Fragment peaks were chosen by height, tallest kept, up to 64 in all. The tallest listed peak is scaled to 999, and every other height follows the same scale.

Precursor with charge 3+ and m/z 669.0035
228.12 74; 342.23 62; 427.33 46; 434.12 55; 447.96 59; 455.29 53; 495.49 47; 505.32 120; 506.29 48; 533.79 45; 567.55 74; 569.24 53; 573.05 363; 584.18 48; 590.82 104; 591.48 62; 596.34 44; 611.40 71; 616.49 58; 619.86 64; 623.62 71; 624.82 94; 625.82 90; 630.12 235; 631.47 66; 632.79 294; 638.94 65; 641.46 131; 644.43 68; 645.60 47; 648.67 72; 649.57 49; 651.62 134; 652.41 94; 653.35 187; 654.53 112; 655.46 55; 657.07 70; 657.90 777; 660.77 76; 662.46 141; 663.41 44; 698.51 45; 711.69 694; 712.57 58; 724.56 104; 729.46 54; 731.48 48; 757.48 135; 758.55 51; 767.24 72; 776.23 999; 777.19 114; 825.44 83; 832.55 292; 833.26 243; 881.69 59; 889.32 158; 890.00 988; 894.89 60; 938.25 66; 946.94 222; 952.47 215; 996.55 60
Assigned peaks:
228.12 → b2
342.23 → b3
455.29 → b4
573.05 → y9++
584.18 → b5
630.12 → y10++
662.46 → y5
663.41 → y5 M+1
711.69 → y11++
776.23 → y12++
825.44 → b14-H2O++
832.55 → y13++
889.32 → y14++
946.94 → y15++
Proposed peptides:
  LNNLEYNPNRDPQVYR - confident
Formula: C87H133N27O28 | Calculated mass: 2003.9813 Da | Explained intensity: 37% | Bond coverage: 8 of 15 | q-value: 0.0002

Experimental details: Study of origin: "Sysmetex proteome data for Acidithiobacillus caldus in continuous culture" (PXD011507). Sample species: Acidithiobacillus caldus. Experimental condition: strain: DSM 8584; genome: GCF_000175575.2; setting: axenic continuous culture, 38 °C; medium: Mackintosh basal salt medium with 5 mM potassium tetrathionate, pH 2.0. The proteins were cleaved with trypsin. The mass spectrometer used was LTQ Orbitrap Elite, with CID as the fragmentation method. Fragment masses are of low resolution, good to about 0.5 m/z.